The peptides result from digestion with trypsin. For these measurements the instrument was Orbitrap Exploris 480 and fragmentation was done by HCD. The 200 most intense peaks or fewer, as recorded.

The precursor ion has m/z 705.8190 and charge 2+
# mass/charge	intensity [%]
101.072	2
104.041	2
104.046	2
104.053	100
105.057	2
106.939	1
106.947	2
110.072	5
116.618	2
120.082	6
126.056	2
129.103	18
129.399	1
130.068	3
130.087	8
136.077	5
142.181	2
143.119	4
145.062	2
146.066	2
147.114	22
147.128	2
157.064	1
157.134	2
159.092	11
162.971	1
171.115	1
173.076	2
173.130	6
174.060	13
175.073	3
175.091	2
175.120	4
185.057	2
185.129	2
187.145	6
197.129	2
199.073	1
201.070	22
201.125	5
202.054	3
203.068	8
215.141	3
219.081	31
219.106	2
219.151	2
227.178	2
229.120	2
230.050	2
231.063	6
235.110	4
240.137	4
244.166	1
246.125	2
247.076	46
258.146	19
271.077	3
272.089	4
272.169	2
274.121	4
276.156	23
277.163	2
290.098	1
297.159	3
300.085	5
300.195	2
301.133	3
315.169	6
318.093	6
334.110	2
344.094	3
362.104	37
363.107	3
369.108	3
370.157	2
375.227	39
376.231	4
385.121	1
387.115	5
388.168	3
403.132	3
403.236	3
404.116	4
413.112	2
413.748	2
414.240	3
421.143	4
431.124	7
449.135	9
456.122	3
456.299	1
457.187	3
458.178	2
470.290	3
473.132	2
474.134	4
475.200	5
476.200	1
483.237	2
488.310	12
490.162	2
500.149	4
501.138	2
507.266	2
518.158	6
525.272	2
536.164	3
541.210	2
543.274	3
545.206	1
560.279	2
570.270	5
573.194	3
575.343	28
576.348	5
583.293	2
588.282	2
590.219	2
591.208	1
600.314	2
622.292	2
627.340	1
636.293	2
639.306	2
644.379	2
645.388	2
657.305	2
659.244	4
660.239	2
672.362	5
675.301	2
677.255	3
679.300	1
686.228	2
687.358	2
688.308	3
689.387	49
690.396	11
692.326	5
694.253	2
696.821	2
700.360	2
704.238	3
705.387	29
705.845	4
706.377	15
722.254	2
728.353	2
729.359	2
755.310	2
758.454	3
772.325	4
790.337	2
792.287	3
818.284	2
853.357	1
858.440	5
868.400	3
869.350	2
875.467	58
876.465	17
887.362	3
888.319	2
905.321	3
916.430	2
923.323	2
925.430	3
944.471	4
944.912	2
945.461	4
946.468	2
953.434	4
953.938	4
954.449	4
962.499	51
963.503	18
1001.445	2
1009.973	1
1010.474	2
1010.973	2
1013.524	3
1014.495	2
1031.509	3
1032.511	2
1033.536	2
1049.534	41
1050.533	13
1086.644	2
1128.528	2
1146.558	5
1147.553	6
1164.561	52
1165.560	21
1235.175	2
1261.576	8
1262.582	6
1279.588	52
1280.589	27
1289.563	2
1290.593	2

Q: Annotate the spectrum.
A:
ion	m/z
y1+	147.114
y2+	276.156
y3+	375.227
y4+	488.310
y5+	575.343
y6+	689.387
y7+	875.467
y8+	962.499
y9+	1049.534
y9++	525.272
y10+	1164.561
y11+	1279.588
b2+	247.076
b3+	362.104
b4+	449.135
b5+	536.164
b6+	722.254
b8+	923.323
y1-H2O+	129.103
y1-NH3+	130.087
y2-H2O+	258.146
y6-NH3+	672.362
y7-NH3+	858.440
y10-H2O+	1146.558
y11-H2O+	1261.576
b3-H2O+	344.094
b4-H2O+	431.124
b5-H2O+	518.158
b7-H2O+	818.284
b8-H2O+	905.321
a2+	219.081
a3+	334.110
a4+	421.143
a6+	694.253
internal SS-H2O	157.064
internal SI-CO	173.130
internal SS	175.073
internal DS-H2O	185.057
internal SI	201.125
internal DS	203.068
internal VE	229.120
internal DD	231.063
internal SW-CO	246.125
internal DSS-H2O	272.089
internal SW	274.121
internal DSS	290.098
internal NSI-H2O	297.159
internal DDS-H2O	300.085
internal SIV	300.195
internal WN	301.133
internal NSI	315.169
internal DDS	318.093
internal NSIV	414.240
imm(M)	104.053
imm(W)	159.092
imm(M) 13C	105.057
b3+ 13C	363.107
y3+ 13C	376.231
y5+ 13C	576.348
y6+ 13C	690.396
y7+ 13C	876.465
y8+ 13C	963.503
y9+ 13C	1050.533
y10-H2O+ 13C	1147.553
y10+ 13C	1165.560
y11-H2O+ 13C	1262.582
y11+ 13C	1280.589

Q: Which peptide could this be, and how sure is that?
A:
- MDDSSWNSIVEK - 99%

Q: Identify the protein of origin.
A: NHLP leader peptide family natural product (C3Y92_09145, A0A4P6I0V1, Solidesulfovibrio carbinolicus), residues 1 to 12.

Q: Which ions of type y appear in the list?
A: y1, y2, y3, y4, y5, y6, y7, y8, y9, y10 and y11.

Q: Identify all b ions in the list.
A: b2, b3, b4, b5, b6 and b8.

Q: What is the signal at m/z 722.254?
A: The ion at m/z 722.254 is b6+, corresponding to the first 6 residues (MDDSSW), charge 1+.